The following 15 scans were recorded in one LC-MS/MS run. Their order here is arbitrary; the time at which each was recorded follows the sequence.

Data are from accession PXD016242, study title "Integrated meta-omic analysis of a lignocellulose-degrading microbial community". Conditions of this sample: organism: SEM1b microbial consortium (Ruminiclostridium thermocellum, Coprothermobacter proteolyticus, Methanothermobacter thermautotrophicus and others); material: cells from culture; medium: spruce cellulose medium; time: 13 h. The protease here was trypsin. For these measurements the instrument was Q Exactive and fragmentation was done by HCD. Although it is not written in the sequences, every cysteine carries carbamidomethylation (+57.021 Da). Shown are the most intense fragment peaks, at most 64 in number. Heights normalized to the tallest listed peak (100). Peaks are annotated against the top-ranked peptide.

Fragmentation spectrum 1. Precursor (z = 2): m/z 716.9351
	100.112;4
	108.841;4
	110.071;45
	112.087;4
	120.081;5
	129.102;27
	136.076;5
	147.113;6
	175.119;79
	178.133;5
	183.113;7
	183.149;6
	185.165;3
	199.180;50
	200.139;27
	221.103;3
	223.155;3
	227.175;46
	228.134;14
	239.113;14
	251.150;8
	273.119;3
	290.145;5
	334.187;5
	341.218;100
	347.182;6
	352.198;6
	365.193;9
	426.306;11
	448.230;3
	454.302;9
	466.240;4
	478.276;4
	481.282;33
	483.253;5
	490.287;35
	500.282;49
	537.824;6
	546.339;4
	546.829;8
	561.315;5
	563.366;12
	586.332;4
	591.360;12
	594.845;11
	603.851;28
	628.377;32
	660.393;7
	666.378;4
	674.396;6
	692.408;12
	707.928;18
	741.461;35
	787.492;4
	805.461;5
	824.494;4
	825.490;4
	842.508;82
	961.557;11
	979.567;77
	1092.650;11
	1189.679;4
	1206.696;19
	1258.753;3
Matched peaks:
ion	m/z
b3	341.22
y7	842.51
y1	175.12
y8	979.57
a2	199.18
y4	500.28
b2	227.18
imm(H)	110.07
y8(2+)	490.29
y6	741.46
y8-18(2+)	481.28
y5	628.38
y10(2+)	603.85
int. IN-28	200.14
y10	1206.70
precursor-18(2+)	707.93
int. HT	239.11
int. IN	228.13
a5	563.37
b6	692.41
b5	591.36
y8-18	961.56
y9	1092.65
a4	426.31
y10-18(2+)	594.85
int. NIH	365.19
b4	454.30
int. IH	251.15
y9(2+)	546.83
y11(2+)	660.39
y9-18(2+)	537.82
b6-18	674.40
int. IHT	352.20
y2	290.15
y4-17	483.25
int. IHT-18	334.19
int. NIHT	466.24
y7-18+i	825.49
y7-18	824.49
int. INIH	478.28
imm(R-17)	112.09
int. IH-28	223.16
int. HT-18	221.10
y2-17	273.12
b11	1258.75
Call: LINIHTIKPIDR (confident)
Recorded at 16.9 min

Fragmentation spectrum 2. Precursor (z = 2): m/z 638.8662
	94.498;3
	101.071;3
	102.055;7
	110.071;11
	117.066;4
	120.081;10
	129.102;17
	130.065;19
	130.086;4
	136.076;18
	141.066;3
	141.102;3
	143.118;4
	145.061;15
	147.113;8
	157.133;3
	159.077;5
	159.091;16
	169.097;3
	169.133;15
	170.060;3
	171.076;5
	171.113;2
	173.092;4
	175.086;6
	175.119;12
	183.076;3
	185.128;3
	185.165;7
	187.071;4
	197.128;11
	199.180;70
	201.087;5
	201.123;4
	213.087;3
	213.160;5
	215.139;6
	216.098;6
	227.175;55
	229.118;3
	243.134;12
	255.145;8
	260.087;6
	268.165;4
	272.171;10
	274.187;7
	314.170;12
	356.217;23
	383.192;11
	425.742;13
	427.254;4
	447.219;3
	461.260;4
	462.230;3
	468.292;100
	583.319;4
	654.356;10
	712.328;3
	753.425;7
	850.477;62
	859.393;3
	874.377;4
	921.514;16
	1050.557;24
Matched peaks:
ion	m/z
y4	468.29
a2	199.18
y8	850.48
b2	227.18
y10	1050.56
b3	356.22
y9	921.51
int. PV-28	169.13
y8(2+)	425.74
int. LEA	314.17
int. LE	243.13
y1	175.12
int. PV	197.13
int. PVAD	383.19
y2	272.17
y6	654.36
y2-17	255.15
y7	753.43
imm(E)	102.06
int. LE-28	215.14
int. EA	201.09
int. AD-28	159.08
y5	583.32
int. APV	268.17
b4	427.25
int. VA-28	143.12
y9(2+)	461.26
int. EA-28	173.09
int. AD	187.07
int. AP	169.10
int. EA-18	183.08
int. AP-28	141.10
int. DP	213.09
int. VA	171.11
Call: ILEAPVADPVPR (confident)
Recorded at 23.6 min

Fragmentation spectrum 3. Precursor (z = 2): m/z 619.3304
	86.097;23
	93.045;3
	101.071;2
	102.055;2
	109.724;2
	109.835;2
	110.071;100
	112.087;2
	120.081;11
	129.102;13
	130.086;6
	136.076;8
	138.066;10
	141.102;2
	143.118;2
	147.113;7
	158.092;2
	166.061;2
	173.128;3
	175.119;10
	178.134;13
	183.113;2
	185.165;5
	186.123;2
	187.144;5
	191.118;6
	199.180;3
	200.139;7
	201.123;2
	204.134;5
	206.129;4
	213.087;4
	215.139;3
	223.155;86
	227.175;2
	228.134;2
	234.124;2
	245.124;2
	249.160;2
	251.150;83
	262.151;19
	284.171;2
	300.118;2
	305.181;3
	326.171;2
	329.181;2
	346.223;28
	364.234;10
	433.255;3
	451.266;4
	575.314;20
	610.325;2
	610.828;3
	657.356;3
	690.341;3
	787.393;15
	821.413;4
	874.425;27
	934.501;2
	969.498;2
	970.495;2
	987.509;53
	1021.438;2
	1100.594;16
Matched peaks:
ion	m/z
imm(H)	110.07
a2	223.16
b2	251.15
y9	987.51
b3-18	346.22
y8	874.43
imm(L/I)	86.10
y5	575.31
y2	262.15
y10	1100.59
y7	787.39
b3	364.23
y1	175.12
int. PD	213.09
b4	451.27
b4-18	433.26
int. LI-28	199.18
y6	690.34
precursor-18(2+)+i	610.83
int. IS-28	173.13
y1-17	158.09
y2-17	245.12
precursor-18(2+)	610.33
int. IS	201.12
int. PDL	326.17
imm(R-17)	112.09
imm(E)	102.06
int. SPD	300.12
y9-18+i	970.50
int. IS-18	183.11
y9-18	969.50
int. LI	227.18
Call: HLISPDLAESR (confident)
Recorded at 15.5 min

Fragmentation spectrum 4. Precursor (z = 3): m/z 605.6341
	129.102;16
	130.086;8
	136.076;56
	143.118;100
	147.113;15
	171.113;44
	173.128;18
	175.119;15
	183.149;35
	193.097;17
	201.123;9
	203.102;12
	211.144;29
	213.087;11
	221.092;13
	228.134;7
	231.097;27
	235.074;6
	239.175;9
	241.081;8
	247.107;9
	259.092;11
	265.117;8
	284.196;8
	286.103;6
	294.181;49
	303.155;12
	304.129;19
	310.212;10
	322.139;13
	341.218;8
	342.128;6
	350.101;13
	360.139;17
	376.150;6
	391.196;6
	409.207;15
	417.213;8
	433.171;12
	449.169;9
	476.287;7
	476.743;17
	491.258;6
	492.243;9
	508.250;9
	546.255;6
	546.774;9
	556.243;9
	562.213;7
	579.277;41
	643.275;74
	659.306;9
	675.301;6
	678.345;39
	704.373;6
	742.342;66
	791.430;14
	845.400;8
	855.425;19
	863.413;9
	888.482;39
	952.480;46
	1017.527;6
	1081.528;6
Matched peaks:
ion	m/z
a2	143.12
y5	643.28
y6	742.34
imm(Y)	136.08
y2	294.18
y8	952.48
b2	171.11
y5-64	579.28
y6-64	678.35
y8-64	888.48
int. PL-28	183.15
int. PL	211.14
int. TE	231.10
y7	855.43
y8(2+)	476.74
int. TEE	360.14
int. GY-28	193.10
y1-18	129.10
y3	409.21
y1	147.11
y7-64	791.43
y5(2+)	322.14
int. GY	221.09
int. SM(+15.99)D	350.10
int. TE-28	203.10
int. EE	259.09
int. TE-18	213.09
int. PLV	310.21
y4	556.24
y4-64	492.24
int. PLVSM(+15.99)D	659.31
b8	863.41
int. VSM(+15.99)D	449.17
int. YT-18	247.11
b8-18	845.40
int. YT	265.12
b3	284.20
int. EE-18	241.08
b4	341.22
y1-17	130.09
y3-18	391.20
y9	1081.53
int. SM(+15.99)	235.07
int. TEE-18	342.13
y9-64	1017.53
Call: GILGYTEEPLVSM(+15.99)DFK (confident)
Recorded at 39.2 min

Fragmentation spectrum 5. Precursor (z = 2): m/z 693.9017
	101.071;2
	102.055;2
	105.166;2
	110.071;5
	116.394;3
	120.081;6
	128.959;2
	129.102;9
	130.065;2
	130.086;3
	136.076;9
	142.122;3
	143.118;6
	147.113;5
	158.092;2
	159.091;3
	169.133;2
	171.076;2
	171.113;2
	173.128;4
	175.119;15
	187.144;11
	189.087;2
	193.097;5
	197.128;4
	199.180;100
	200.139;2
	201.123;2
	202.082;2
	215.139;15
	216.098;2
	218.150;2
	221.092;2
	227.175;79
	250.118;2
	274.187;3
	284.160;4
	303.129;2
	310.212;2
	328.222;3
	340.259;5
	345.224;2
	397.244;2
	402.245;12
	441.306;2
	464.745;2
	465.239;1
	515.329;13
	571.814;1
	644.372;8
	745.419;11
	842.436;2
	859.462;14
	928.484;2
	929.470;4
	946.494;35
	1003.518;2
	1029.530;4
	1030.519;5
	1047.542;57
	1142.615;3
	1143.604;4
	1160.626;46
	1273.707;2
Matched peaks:
ion	m/z
a2	199.18
b2	227.18
y10	1047.54
y11	1160.63
y9	946.49
int. IT	215.14
y1	175.12
y8	859.46
y5	515.33
y4	402.25
int. IT-28	187.14
y7	745.42
y6	644.37
int. IG-28	143.12
b3	340.26
y10-17	1030.52
int. IT-18	197.13
y11-17	1143.60
y9-17	929.47
y10-18	1029.53
y2	274.19
y11-18	1142.62
int. IIT	328.22
y9-18(2+)	464.75
int. NT	216.10
y12	1273.71
y9-18	928.48
y8-17	842.44
b4	441.31
int. TSN	303.13
int. SN	202.08
int. IG	171.11
int. IIT-18	310.21
imm(E)	102.06
y3	345.22
int. TS-18	171.08
y1-17	158.09
int. TS	189.09
y11-18(2+)	571.81
y9-17(2+)	465.24
Call: IIITSNTEIGAVR (confident)
Recorded at 22.3 min

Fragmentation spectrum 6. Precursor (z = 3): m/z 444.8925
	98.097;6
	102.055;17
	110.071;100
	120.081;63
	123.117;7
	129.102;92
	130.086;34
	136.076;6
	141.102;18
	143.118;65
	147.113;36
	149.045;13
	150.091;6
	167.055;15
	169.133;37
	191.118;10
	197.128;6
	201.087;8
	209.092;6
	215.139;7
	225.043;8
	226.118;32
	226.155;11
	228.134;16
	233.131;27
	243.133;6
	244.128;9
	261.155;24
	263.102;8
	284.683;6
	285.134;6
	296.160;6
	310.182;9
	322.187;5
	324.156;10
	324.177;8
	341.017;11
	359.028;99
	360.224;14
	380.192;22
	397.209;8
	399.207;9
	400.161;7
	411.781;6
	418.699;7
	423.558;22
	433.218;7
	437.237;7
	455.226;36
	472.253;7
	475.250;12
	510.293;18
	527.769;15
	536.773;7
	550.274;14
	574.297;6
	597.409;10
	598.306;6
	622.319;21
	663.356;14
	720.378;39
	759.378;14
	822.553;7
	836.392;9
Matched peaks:
ion	m/z
imm(H)	110.07
y1-18	129.10
imm(F)	120.08
y1	147.11
y1-17	130.09
a2	233.13
y2	261.16
precursor-64(3+)	423.56
y6(2+)	380.19
y5	622.32
b5-64	510.29
imm(E)	102.06
y9-18(2+)	527.77
y6	759.38
y3	360.22
y4	475.25
y2-17	244.13
b4-64	397.21
int. HFD	400.16
y8(2+)	472.25
y9(2+)	536.77
b2-64	197.13
int. ALH	322.19
Call: M(+15.99)LEALHFDVNK (confident)
Recorded at 20.0 min

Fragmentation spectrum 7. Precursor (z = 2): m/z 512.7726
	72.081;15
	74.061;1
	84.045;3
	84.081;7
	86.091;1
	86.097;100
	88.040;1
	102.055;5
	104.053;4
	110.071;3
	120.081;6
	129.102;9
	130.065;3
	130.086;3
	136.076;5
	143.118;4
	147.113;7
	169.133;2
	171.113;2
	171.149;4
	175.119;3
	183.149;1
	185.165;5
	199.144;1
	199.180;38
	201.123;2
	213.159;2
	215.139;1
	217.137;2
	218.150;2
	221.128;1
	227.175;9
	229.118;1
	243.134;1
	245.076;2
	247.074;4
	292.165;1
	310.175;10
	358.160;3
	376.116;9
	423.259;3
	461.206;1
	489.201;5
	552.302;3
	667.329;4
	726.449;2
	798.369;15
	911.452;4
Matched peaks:
ion	m/z
imm(L/I)	86.10
a2	199.18
y6	798.37
y2	310.18
y1-18	129.10
int. MDE	376.12
b2	227.18
imm(K-17)	84.08
y1	147.11
imm(Y)	136.08
int. LMDE	489.20
imm(E)	102.06
y5	667.33
imm(M)	104.05
y7	911.45
int. MD	247.07
int. DEL	358.16
y1-17	130.09
y4	552.30
y3	423.26
imm(E-18)	84.05
int. DE	245.08
int. EL	243.13
int. EL-28	215.14
imm(D)	88.04
y2-18	292.17
Call: LLMDELYK (confident)
Recorded at 29.6 min

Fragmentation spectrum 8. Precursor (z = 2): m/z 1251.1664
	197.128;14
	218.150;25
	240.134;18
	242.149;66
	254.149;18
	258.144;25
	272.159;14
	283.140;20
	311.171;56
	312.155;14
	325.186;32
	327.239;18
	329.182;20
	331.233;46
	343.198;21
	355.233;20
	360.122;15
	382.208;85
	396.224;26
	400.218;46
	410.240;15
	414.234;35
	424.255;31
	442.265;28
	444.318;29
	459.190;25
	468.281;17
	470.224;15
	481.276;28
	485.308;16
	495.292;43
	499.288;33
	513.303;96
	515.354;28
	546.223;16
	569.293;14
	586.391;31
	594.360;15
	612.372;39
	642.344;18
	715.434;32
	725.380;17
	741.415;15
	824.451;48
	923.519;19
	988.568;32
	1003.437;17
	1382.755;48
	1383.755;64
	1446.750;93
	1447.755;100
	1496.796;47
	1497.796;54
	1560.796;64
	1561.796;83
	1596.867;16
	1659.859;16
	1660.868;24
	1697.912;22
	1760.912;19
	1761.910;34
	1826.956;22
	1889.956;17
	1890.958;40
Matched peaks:
ion	m/z
y14+i	1447.76
b6	513.30
y14	1446.75
y15+i	1561.80
b3	242.15
y14-64+i	1383.76
y15	1560.80
int. VNP	311.17
y15-64+i	1497.80
b9-18	824.45
y14-64	1382.76
y15-64	1496.80
y3	331.23
b6-18	495.29
b7	612.37
y17+i	1761.91
y10	988.57
y7	715.43
b5-18	424.26
y6	586.39
y4	444.32
b5	442.27
y5	515.35
int. PDM(+15.99)V	459.19
int. SAV	258.14
y2	218.15
y16+i	1660.87
int. AALS	343.20
b4	355.23
y17	1760.91
b10-18	923.52
a4	327.24
int. SAV-18	240.13
int. ALS-18	254.15
y18	1889.96
int. PDM(+15.99)VS	546.22
a6	485.31
y16	1659.86
int. PDM(+15.99)	360.12
b7-18	594.36
b8	741.42
int. ALS	272.16
Call: VAALSAVETVNPDM(+15.99)VSSVEAAILAK (confident)
Recorded at 49.7 min

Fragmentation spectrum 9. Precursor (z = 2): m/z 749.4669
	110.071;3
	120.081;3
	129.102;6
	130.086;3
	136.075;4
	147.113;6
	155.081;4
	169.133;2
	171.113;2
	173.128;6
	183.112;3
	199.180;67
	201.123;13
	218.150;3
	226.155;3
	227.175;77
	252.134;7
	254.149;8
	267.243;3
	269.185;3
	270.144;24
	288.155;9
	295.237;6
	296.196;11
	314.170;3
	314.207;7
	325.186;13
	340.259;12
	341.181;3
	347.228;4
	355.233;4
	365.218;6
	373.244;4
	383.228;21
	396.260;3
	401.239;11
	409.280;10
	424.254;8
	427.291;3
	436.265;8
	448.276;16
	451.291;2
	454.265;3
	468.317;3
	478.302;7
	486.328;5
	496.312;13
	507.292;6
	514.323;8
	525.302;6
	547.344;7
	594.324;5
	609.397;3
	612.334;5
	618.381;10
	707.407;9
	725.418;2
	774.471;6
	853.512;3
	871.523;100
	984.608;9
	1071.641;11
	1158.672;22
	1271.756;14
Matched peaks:
ion	m/z
y9	871.52
b2	227.18
a2	199.18
int. LSS-18	270.14
y12	1158.67
y4	448.28
y13	1271.76
int. LS	201.12
b5-18	496.31
int. PGVA	325.19
b3	340.26
int. LLSS	401.24
y11	1071.64
int. LLS-18	296.20
b4-18	409.28
y6	618.38
int. LSS	288.16
y10	984.61
b5	514.32
int. PGV	254.15
y9(2+)	436.27
int. PGVAV	424.25
y5	547.34
int. LLS	314.21
int. PGVAVT	525.30
y1-18	129.10
y8	774.47
y1	147.11
int. LS-28	173.13
a5	486.33
int. PG	155.08
y3	347.23
y9-18	853.51
b4	427.29
int. LS-18	183.11
y1-17	130.09
b6-18	609.40
int. VA	171.11
Call: ILLSSLPGVAVTSIK (confident)
Recorded at 41.5 min

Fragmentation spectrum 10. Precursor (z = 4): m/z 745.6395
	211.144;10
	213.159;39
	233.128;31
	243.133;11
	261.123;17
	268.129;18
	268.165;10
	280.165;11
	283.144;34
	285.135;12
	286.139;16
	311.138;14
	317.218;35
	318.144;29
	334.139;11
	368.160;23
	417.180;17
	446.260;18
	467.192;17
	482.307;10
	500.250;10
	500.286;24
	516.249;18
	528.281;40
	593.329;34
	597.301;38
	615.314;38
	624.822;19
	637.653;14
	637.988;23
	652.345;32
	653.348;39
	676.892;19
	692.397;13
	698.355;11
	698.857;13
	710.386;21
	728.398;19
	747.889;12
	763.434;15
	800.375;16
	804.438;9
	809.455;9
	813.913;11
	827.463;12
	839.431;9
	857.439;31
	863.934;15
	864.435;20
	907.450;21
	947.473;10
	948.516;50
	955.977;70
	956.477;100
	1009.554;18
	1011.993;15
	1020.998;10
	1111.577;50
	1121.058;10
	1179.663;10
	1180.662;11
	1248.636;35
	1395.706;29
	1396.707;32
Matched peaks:
ion	m/z
y17(2+)+i	956.48
y17(2+)	955.98
y10	1111.58
y9	948.52
int. PYGPL	528.28
b2	213.16
int. PYGPLS	615.31
y11	1248.64
y3	317.22
y5	593.33
y12+i	1396.71
int. PYG	318.14
y12	1395.71
y17(3+)+i	637.99
y16(2+)	907.45
y15(2+)+i	864.44
y11(2+)	624.82
y4	446.26
int. PST-18	268.13
int. PSTMV	516.25
int. PSTM	417.18
int. PST	286.14
y15(2+)	863.93
y18-17(2+)	1011.99
y7	763.43
y17(3+)	637.65
y12(2+)+i	698.86
y6	692.40
y13(2+)	747.89
b8	827.46
y12(2+)	698.36
int. FEG	334.14
int. GPL	268.17
b8-18	809.46
Call: IVPYGPLSLEPSTMVFHYGQAVFEGLK (confident)
Recorded at 58.6 min

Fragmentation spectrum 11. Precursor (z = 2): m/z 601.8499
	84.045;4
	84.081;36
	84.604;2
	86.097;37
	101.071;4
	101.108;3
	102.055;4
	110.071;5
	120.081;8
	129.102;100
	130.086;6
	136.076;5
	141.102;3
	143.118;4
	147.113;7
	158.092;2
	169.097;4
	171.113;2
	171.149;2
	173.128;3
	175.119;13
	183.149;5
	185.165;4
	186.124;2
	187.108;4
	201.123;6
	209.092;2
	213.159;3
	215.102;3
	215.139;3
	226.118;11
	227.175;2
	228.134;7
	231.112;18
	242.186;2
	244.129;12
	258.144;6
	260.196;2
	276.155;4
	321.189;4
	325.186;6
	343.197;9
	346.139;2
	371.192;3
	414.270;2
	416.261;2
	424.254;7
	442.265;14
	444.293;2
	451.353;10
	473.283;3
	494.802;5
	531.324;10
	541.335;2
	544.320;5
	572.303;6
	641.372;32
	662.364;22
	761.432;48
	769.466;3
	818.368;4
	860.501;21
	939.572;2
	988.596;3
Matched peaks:
ion	m/z
y7	761.43
imm(K-17)	84.08
y6	662.36
y8	860.50
b4	442.27
y1	175.12
y5	531.32
b3	343.20
b4-18	424.25
b3-18	325.19
y9(2+)	494.80
a2	187.11
b2	215.10
y9	988.60
imm(K)	101.11
y1-17	158.09
b5	541.34
y4	444.29
a4	414.27
Call: VDKVVMSVVAR (confident)
Recorded at 16.1 min

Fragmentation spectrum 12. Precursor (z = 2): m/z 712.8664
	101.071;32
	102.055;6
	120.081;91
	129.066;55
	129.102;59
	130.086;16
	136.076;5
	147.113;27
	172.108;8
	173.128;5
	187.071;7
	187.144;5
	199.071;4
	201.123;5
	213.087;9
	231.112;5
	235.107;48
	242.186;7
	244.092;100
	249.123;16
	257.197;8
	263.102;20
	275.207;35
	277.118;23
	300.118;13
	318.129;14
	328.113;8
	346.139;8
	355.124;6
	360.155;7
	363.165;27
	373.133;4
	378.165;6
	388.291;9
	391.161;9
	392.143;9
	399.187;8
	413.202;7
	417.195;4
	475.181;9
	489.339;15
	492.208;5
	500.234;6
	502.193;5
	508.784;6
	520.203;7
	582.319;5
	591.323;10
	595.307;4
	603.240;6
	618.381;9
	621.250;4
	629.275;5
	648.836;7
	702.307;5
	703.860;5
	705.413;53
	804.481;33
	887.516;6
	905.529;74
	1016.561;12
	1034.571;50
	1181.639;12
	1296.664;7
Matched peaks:
ion	m/z
b3	244.09
imm(F)	120.08
y8	905.53
y1-18	129.10
b2	129.07
y6	705.41
y9	1034.57
int. DF-28	235.11
y2	275.21
y7	804.48
a2	101.07
a4	363.17
y1	147.11
int. FE	277.12
int. DF	263.10
y1-17	130.09
int. FE-28	249.12
y4	489.34
int. SET	318.13
int. SET-18	300.12
y10	1181.64
y9-18	1016.56
y10(2+)	591.32
b4	391.16
y3	388.29
y5	618.38
int. DFE	392.14
y2-18	257.20
y11	1296.66
b5	520.20
int. IK	242.19
int. FET-18	360.16
int. AD	187.07
y11(2+)	648.84
y8-18	887.52
int. FET	378.17
b6-18	603.24
imm(E)	102.06
y9-18(2+)	508.78
int. TV-28	173.13
b7-18	702.31
int. TV	201.12
b5-18	502.19
a5	492.21
y10-18(2+)	582.32
precursor-18(2+)	703.86
b6	621.25
int. ETVS	417.20
Call: GADFETVSETIKK (confident)
Recorded at 16.5 min

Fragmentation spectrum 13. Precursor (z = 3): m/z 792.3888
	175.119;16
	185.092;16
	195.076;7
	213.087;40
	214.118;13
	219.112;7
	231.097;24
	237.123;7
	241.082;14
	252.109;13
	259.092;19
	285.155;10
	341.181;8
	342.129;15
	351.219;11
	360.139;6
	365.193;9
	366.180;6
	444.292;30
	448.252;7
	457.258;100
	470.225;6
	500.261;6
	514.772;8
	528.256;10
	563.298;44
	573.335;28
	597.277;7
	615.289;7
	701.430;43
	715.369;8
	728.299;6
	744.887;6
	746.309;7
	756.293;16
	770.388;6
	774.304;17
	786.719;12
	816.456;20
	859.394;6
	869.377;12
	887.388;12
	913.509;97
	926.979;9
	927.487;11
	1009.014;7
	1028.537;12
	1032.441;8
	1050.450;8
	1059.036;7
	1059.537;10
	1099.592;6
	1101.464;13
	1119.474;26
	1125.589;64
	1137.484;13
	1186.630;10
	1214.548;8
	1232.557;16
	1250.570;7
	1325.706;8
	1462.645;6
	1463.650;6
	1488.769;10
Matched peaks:
ion	m/z
y8(2+)	457.26
y8	913.51
y10	1125.59
y10(2+)	563.30
y6	701.43
int. PD	213.09
y4	444.29
y5	573.34
b10-18	1119.47
a2	231.10
y7	816.46
b2	259.09
b7	774.30
b11-18	1232.56
y1	175.12
int. PD-28	185.09
b7-18	756.29
b3-18	342.13
b2-18	241.08
int. GGH	252.11
b10	1137.48
y9	1028.54
precursor-17(3+)	786.72
b8-18	869.38
b8	887.39
y6(2+)	351.22
y17(2+)+i	927.49
y19(2+)+i	1059.54
y13	1488.77
int. GGHI	365.19
y17(2+)	926.98
y9(2+)	514.77
b9-18	1032.44
int. PDK	341.18
b9	1050.45
y12	1325.71
a7	746.31
b11	1250.57
y8-18(2+)	448.25
y19(2+)	1059.04
b13+i	1463.65
b13	1462.65
b3	360.14
a8	859.39
y13(2+)	744.89
int. PDKE	470.23
Call: EETYGGHIYSIPDPDKEGVIR (confident)
Recorded at 21.5 min

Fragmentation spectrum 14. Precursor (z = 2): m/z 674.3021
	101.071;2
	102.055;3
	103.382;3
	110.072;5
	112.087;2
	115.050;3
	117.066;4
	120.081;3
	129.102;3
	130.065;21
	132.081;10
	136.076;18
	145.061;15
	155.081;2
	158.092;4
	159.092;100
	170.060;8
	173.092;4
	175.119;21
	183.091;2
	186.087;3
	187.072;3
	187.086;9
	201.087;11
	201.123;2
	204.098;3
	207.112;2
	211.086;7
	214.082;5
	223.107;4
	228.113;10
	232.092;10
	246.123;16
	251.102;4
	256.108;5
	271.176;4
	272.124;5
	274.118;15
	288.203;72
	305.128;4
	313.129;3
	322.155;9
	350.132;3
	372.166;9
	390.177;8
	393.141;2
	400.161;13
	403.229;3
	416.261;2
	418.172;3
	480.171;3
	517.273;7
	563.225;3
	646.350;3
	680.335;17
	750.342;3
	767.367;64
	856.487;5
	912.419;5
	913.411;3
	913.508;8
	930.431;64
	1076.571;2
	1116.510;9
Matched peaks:
ion	m/z
imm(W)	159.09
y2	288.20
y6	767.37
y7	930.43
y1	175.12
imm(Y)	136.08
y5	680.34
int. SW-28	246.12
b2	145.06
int. SW	274.12
b4-18	400.16
b3	232.09
y8	1116.51
a4	390.18
y4	517.27
b3-18	214.08
int. SW-18	256.11
y7-18	912.42
y2-17	271.18
y1-17	158.09
int. YS-28	223.11
a2	117.07
int. YS	251.10
b4	418.17
int. SYND	480.17
y3	403.23
b5-18	563.23
y7-17	913.41
a3	204.10
y6-17	750.34
int. YND	393.14
imm(R-17)	112.09
Call: SGSWYSYNDIR (confident)
Recorded at 21.8 min

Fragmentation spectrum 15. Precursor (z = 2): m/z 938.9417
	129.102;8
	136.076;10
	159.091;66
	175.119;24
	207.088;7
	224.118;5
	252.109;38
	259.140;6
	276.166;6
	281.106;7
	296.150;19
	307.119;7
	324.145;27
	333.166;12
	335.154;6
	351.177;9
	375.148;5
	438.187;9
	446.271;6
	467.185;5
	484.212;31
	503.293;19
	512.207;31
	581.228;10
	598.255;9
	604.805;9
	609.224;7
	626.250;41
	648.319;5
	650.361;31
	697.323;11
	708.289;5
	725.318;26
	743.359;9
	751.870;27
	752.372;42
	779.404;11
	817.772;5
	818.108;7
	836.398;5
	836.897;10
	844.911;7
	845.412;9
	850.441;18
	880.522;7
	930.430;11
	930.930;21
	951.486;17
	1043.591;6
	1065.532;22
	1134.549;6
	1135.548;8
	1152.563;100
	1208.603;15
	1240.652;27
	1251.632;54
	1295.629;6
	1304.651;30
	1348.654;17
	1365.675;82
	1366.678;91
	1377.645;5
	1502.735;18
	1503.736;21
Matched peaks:
ion	m/z
y11	1152.56
y13+i	1366.68
y13	1365.68
imm(W)	159.09
y12	1251.63
y14(2+)+i	752.37
b5	626.25
int. HN	252.11
y6	650.36
b4	512.21
a4	484.21
y14(2+)	751.87
int. WH	324.15
b6	725.32
y1	175.12
y10	1065.53
precursor-17(2+)+i	930.93
y14+i	1503.74
int. WH-28	296.15
y5	503.29
y14	1502.74
y8	850.44
y9	951.49
y13-17	1348.65
precursor-17(2+)	930.43
y7	779.40
a6	697.32
y15-17(2+)+i	836.90
int. WHN	438.19
y14-17(2+)	743.36
int. HNV	351.18
y15(2+)+i	845.41
a5	598.26
y15(2+)	844.91
b5-17	609.22
y2-17	259.14
y4	446.27
y11-18	1134.55
y2	276.17
b6-17	708.29
y15-17(2+)	836.40
b3	375.15
Call: GMWHNVSNTAEFGGLTR (confident)
Recorded at 22.7 min